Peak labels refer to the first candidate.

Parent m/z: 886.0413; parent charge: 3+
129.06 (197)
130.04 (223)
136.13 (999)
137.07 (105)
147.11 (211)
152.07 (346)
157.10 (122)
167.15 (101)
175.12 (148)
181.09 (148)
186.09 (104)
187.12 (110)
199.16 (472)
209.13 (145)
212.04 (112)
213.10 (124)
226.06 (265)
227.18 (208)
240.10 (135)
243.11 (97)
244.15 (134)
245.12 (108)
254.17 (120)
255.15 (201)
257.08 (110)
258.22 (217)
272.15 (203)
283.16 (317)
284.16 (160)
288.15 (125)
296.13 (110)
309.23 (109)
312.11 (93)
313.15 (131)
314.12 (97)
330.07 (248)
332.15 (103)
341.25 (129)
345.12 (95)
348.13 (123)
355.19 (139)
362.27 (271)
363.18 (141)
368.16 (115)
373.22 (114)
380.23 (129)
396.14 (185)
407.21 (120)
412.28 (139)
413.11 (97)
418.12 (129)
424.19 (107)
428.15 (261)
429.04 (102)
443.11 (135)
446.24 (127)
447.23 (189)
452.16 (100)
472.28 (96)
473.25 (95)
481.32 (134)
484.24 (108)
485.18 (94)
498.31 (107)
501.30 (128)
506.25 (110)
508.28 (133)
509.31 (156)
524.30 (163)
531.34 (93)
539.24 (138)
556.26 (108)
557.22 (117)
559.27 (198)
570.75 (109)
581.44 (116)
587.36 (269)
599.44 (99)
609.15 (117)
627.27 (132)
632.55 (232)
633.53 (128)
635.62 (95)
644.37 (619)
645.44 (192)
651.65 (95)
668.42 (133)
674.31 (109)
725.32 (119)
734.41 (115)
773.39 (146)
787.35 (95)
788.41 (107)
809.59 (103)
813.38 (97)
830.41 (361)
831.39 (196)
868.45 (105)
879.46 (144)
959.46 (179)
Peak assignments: 147.11 -> y1, 362.27 -> y3, 587.36 -> y5, 644.37 -> y6, 773.39 -> y7, 830.41 -> y8, 959.46 -> y9, 341.25 -> b4, 509.31 -> b6, 787.35 -> b8, 472.28 -> y4-H2O, 813.38 -> y8-NH3, 209.13 -> b2-H2O, 199.16 -> a2, 136.13 -> imm Y, 645.44 -> y6 isotope, 831.39 -> y8 isotope
Candidate: ILGGPAYDQQEDGAS[Phospho]DEGEGPQSQK
Certainty: 0.95
Other possibilities: ILGGPAY[Phospho]DQQEDGASDEGEGPQSQK - 0.05
The peaks do not settle the modification site.
Modified residues: phosphorylation on S15
Chemical formula: C106H163N30O48P
Cleavages seen: 10 of 24
Protein's organism: Mus musculus
Precursor neutral mass: 2655.102 Da

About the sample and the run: The sample comes from Mus musculus. Acquisition instrument: Orbitrap Fusion Lumos. Fragment masses are of low resolution, good to about 0.5 m/z.